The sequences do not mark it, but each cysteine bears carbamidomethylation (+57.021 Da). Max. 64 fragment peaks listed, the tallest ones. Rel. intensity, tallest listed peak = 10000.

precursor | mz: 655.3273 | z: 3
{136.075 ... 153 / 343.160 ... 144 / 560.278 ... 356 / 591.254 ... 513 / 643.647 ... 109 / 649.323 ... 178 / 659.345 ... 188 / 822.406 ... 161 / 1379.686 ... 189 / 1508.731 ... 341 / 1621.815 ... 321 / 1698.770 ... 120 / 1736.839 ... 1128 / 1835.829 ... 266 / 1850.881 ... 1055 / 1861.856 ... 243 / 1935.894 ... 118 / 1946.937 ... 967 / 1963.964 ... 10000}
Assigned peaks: prec 1963.964, y15 1736.839, y16 1850.881, y13 1508.731, y14 1621.815, y12 1379.686, prec-H2O+++ 649.323, b3 343.160
Rank 1: LNDLEDALQQAKEDLAR, carrying a sodium ion in place of a proton (+21.982 Da) at an undetermined site
Confidence: uncertain, 40%
Neutral mass: 1962.960 Da

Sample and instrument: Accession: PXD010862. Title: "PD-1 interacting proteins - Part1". The sample analysed here came from Mus musculus. Experimental condition: material: CD4+ effector T cells; extract: Strep-Tactin affinity purification of PD-1 complexes. Proteolytic enzyme: trypsin. The spectra were recorded on Orbitrap Fusion Lumos. Note that fragments of known charge are reported as if singly charged.